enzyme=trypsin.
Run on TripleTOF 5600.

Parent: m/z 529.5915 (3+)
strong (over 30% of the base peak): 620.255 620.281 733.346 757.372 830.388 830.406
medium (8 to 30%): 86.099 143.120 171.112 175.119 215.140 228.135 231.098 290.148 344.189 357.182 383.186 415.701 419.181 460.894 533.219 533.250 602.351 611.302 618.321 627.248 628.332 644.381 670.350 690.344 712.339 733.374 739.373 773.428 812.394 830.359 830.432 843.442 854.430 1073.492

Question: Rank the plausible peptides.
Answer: AVTELNEPLSNEDR
Certainty: 0.99
Lower-ranked matches: none in contention

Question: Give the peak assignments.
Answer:
y1 +R 175.119
y2 +D 290.148
y3 +E 419.181
y5 +SN 620.255
y6 +L 733.346
y7 +P 830.406
y7++ 415.701
y9 +NE 1073.492
b2 +AV 171.112
b6 628.332
b7 +E 757.372
b8 +P 854.430
y7-H2O 812.394
b4-H2O 383.186
b6-NH3 611.302
b7-H2O 739.373
a2 143.120
int LN 228.135
int TE 231.098
L/I immonium 86.099

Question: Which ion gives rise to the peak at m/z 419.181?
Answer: The ion y3 accounts for m/z 419.181: the last 3 residues (EDR), charge 1+.

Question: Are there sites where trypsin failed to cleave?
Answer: Missed sites: 0.

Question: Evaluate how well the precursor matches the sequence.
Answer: The expected m/z is 529.5934, making the error -3.6 ppm.

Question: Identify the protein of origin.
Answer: 14-3-3 protein eta (YWHAH, Q04917), residues 29 to 42.